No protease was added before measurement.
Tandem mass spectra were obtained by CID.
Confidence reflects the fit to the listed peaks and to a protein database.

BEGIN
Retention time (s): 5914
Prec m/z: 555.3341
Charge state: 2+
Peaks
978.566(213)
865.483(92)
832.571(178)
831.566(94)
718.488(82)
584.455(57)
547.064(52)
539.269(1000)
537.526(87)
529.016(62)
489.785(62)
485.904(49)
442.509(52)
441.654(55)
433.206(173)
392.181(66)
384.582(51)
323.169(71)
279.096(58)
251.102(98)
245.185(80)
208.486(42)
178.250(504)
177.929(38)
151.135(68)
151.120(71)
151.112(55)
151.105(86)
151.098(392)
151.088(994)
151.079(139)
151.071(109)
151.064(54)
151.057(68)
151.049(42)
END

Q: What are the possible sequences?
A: DYLFKVVLI
Estimated confidence: secure

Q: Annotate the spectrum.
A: 245.185 y2, 251.102 a2, 279.096 b2, 392.181 b3, 489.785 b8(2+), 718.488 y6, 831.566 y7, 865.483 b7, 978.566 b8

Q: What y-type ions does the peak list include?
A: y2, y6 and y7.

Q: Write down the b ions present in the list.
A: b2, b3, b7 and b8.